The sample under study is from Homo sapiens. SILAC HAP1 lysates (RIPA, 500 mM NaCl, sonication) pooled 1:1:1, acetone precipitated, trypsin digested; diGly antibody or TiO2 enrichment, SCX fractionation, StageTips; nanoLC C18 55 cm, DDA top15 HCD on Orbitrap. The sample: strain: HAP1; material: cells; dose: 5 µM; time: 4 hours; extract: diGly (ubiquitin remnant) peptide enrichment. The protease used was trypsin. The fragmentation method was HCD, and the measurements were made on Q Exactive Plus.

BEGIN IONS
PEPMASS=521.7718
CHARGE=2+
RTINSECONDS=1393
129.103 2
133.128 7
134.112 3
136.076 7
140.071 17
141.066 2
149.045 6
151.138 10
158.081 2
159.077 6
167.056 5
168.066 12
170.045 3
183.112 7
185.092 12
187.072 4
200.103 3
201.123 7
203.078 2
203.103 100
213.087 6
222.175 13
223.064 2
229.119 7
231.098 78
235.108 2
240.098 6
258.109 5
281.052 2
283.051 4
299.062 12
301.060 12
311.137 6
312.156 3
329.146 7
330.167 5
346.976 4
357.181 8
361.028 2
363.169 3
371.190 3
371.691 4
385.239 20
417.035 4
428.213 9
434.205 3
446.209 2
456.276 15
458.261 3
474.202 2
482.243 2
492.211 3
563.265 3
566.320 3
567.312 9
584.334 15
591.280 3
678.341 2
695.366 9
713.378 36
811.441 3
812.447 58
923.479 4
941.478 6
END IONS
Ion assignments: 151.138 = y1+ +K(+4.03), 222.175 = y2+ +A, 385.239 = y3+ +Y, 456.276 = y4+ +A, 584.334 = y5+ +Q, 713.378 = y6+ +E, 812.447 = y7+ +V, 231.098 = b2+ +TE, 330.167 = b3+ +V, 133.128 = y1-H2O+, 134.112 = y1-NH3+, 567.312 = y5-NH3+, 695.366 = y6-H2O+, 923.479 = y8-H2O+, 213.087 = b2-H2O+, 312.156 = b3-H2O+, 203.103 = a2+, 200.103 = QA internal, 201.123 = EV-CO internal, 229.119 = EV internal, 235.108 = AY internal, 240.098 = EQ-H2O internal, 258.109 = EQ internal, 311.137 = EQA-H2O internal, 329.146 = EQA internal, 363.169 = QAY internal, 428.213 = VEQA internal, 434.205 = QAYA internal, 492.211 = EQAY internal, 136.076 = imm Y
What it could be: {"TEVEQAYAK(+4.03)": 0.99}
Mods: a SILAC label on K9
Chemical formula: C45H67[2H]4N11O17
Monoisotopic mass: 1041.5280 Da
Mass error: +1.0 ppm
Intensity explained: 73%
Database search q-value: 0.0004
From protein: Cdc42-interacting protein 4 (TRIP10, Q15642)
Protein positions: 36-44
Protein's organism: Homo sapiens
Measured neutral mass: 1041.529 Da